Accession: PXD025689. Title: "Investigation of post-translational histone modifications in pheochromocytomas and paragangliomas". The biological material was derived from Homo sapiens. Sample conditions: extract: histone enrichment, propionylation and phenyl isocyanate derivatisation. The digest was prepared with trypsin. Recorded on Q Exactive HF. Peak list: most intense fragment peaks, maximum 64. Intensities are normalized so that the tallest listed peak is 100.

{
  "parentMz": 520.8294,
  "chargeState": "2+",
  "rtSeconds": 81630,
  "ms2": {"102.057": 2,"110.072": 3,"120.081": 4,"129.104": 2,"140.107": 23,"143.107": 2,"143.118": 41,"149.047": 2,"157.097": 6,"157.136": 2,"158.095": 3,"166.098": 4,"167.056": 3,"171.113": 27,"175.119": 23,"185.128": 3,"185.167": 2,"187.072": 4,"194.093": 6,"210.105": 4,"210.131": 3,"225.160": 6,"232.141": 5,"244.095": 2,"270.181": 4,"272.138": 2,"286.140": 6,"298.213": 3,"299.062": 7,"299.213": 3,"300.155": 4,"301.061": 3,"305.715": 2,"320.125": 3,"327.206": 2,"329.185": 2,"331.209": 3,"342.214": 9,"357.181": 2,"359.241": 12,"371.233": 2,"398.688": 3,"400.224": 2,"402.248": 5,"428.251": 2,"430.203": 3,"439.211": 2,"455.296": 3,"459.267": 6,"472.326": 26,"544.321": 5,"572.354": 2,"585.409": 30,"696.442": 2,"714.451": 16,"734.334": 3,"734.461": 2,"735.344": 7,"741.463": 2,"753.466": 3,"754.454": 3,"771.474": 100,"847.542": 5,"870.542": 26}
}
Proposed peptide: GLVGEIIK[Propionyl]R
Probability: 90%
Chemical formula: C47H85N13O13; Theoretical neutral mass: 1039.6390 Da; Matched intensity: 71%; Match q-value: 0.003
Fragment matches: 771.474 [y6], 143.118 [a2], 585.409 [y4], 171.113 [b2], 870.542 [y7], 472.326 [y3], 175.119 [y1], 714.451 [y5], 359.241 [y2], 342.214 [y2-NH3], 157.097 [internal VG], 286.140 [internal VGE], 300.155 [internal GEI], 270.181 [b3], 187.072 [internal GE], 455.296 [y3-NH3], 753.466 [y6-H2O], 158.095 [y1-NH3], 754.454 [y6-NH3], 298.213 [internal IK[Propionyl]], 129.104 [internal VG-CO], 696.442 [y5-H2O], 102.057 [immonium E], 327.206 [b4]